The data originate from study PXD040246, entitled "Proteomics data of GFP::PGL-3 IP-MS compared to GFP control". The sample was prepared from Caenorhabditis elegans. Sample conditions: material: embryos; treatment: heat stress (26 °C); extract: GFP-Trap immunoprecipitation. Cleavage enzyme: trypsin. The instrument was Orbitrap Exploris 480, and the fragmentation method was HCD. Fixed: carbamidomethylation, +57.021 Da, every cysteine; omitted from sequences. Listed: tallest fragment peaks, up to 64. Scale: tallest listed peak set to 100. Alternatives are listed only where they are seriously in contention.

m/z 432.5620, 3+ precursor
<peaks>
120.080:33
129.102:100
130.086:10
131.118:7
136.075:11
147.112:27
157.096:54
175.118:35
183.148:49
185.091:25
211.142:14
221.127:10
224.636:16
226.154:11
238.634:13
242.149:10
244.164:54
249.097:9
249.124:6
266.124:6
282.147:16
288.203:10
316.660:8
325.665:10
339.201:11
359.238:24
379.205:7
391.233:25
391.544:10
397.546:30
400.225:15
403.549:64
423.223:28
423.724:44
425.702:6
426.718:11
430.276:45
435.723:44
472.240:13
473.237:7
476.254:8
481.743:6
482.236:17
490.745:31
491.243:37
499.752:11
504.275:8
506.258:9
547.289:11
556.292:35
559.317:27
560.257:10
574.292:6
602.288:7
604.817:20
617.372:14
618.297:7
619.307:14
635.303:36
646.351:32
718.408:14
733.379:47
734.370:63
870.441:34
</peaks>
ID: SPIQHSSEAAIR (firm, 99%)
Molecular formula: C54H90N18O19; Calculated monoisotopic mass: 1294.6630 Da; Precursor error: +0.9 ppm; Bonds covered: 11 of 11; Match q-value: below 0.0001; Organism: Caenorhabditis elegans; Precursor neutral mass: 1294.664 Da; Residues the ladder does not order: none
What each peak is: {"157.096": "a2", "175.118": "y1", "185.091": "b2", "282.147": "b5²⁺", "288.203": "y2", "316.660": "b6-H2O²⁺", "325.665": "b6²⁺", "339.201": "int PIQ", "359.238": "y3", "379.205": "int IQH", "403.549": "y11³⁺", "426.718": "y8-H2O²⁺", "430.276": "y4", "435.723": "y8²⁺", "490.745": "y9-H2O²⁺", "491.243": "y9-NH3²⁺", "499.752": "y9²⁺", "547.289": "y10-H2O²⁺", "556.292": "y10²⁺", "559.317": "y5", "604.817": "y11²⁺", "646.351": "y6", "733.379": "y7", "870.441": "y8"}